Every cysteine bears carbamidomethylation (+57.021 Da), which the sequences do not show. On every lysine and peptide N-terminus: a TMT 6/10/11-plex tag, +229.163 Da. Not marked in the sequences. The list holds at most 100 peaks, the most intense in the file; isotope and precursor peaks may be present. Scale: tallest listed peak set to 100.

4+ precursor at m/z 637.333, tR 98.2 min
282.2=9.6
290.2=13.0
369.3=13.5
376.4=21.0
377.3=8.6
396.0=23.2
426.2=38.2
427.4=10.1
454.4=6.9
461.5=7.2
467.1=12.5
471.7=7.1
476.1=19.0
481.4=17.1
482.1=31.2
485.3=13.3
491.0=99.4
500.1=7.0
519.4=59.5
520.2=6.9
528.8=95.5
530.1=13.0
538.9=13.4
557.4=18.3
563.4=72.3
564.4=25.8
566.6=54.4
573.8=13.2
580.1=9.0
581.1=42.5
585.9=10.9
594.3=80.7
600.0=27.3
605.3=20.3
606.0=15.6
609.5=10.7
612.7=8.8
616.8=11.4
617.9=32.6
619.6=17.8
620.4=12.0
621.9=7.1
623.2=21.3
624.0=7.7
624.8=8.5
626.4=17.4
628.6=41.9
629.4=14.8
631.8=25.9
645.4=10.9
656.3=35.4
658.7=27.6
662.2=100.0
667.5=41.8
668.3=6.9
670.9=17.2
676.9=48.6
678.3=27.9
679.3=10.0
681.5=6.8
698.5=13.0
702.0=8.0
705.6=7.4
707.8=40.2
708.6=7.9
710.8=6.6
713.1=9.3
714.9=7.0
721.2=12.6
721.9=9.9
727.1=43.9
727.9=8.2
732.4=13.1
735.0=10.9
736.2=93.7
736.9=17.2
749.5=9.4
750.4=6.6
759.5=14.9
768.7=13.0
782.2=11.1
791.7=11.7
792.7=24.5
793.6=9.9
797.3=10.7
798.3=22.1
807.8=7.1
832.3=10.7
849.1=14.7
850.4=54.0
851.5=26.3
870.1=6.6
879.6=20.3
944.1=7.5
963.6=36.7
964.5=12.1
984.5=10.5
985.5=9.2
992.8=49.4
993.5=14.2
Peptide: CEDRPVVFTHLLTADHGPPR
Reliability: very high, 99%
PTMs: only the fixed ones; Chemical formula: C109[13C]4H177N32[15N]O32S; Theoretical neutral mass: 2545.3063 Da; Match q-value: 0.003; Observed mass: 2545.303 Da; Residues whose order the peaks leave open: C1-E2, D3-F8, P18-R20
Marked peaks:
369.3 → y3
426.2 → y4
427.4 → y4 13C
491.0 → b10^3
519.4 → b2
528.8 → b11^3
538.9 → y10^2
563.4 → y5
564.4 → y5 13C
566.6 → b12^3
616.8 → b8^2
662.2 → b15^3
667.5 → b9^2
676.9 → y18^3
678.3 → y6
679.3 → y6 13C
707.8 → b16^3
727.1 → b17^3 or b10-H2O^2
732.4 → y7-NH3
736.2 → b10^2
749.5 → y7
792.7 → b11^2
849.1 → b12^2
850.4 → y8
851.5 → y8 13C
870.1 → y16-H2O^2
963.6 → y9
964.5 → y9 13C
992.8 → b15^2

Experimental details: The sample comes from Homo sapiens. Protease for the digest: trypsin. Fragmentation by CID; spectra measured on Orbitrap Fusion Lumos. Low-resolution MS/MS; allow 0.5 m/z on fragment masses.